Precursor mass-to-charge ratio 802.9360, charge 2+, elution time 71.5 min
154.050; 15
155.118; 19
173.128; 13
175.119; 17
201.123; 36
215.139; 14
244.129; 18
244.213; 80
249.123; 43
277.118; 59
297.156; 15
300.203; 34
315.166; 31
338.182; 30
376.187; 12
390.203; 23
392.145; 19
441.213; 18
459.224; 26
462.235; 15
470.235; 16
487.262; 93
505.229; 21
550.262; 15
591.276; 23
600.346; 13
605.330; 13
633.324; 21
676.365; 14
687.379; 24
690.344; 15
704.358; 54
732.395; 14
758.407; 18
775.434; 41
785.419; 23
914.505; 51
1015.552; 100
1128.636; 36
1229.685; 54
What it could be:
  EFVTLTLNSIPNTR (high, 99%)
Modifications: none
Error: +0.3 ppm
Matched intensity: 55%
Protein: SEC-24 protein, putative (EHI_148630, A0A8U0WPP6)
Organism: Entamoeba histolytica
Residues whose order the peaks leave open: E1-F2, L7-N8, P11-T13
Explained peaks: 1015.552 = y9, 487.262 = y4, 277.118 = b2, 1229.685 = y11, 914.505 = y8, 249.123 = a2, 201.123 = int(VT), 1128.636 = y10, 315.166 = int(LNS), 459.224 = b4-H2O, 687.379 = y6, 175.119 = y1, 470.235 = y4-NH3, 297.156 = int(LNS-H2O), 215.139 = int(TL), 600.346 = y5, 173.128 = int(VT-CO), 376.187 = b3

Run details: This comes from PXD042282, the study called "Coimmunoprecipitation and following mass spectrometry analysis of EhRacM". The sample is from Entamoeba histolytica HM-1:IMSS. Conditions of this sample: strain: HM-1:IMSS; material: trophozoites; genotype: empty vector (pEhEx-HA mock); treatment: DSP crosslinking; medium: BIS medium; extract: anti-HA co-immunoprecipitation eluate. Cleavage enzyme: trypsin. Instrument | Orbitrap Fusion Lumos.